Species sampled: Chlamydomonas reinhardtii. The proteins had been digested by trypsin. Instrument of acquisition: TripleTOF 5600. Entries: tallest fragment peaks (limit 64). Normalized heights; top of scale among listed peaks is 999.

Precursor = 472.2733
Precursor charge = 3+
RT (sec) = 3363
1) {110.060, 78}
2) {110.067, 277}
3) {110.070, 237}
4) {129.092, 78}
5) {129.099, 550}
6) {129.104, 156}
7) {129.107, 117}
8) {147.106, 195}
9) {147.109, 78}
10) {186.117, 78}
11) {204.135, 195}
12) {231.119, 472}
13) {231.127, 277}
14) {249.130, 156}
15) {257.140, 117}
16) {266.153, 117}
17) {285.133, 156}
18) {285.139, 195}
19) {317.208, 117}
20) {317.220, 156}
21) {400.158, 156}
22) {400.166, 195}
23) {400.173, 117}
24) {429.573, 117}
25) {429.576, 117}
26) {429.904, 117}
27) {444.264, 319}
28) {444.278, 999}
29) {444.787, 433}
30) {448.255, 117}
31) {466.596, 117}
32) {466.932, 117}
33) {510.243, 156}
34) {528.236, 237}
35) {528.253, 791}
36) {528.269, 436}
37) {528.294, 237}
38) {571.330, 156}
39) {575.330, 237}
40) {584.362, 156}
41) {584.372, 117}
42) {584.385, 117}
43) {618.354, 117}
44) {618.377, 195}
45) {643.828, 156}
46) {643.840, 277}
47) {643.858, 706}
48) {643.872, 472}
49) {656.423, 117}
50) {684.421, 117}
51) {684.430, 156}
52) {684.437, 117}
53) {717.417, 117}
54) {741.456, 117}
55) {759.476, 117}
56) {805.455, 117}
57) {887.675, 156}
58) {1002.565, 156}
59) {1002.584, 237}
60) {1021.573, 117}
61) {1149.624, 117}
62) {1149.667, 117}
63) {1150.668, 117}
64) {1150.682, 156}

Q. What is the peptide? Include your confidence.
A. KHFDFRPGLIGK
Certainty: secure, 99%
Runners-up: none found

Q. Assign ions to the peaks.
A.
| m/z | ion |
|---|---|
| 444.278 | y8^2+ |
| 528.253 | b4 |
| 643.858 | y11^2+ |
| 110.070 | immonium H |
| 575.330 | y10^2+ |
| 204.135 | y2 |
| 129.104 | y1-H2O |
| 249.130 | b2-NH3 |
| 317.220 | y3 |
| 510.243 | b4-H2O |
| 1002.565 | y9 |
| 429.573 | y11^3+ |
| 429.904 | y11^3+ isotope |
| 466.596 | precursor-NH3^3+ |
| 466.932 | precursor-NH3^3+ isotope |
| 584.372 | y6 |
| 1149.624 | y10 |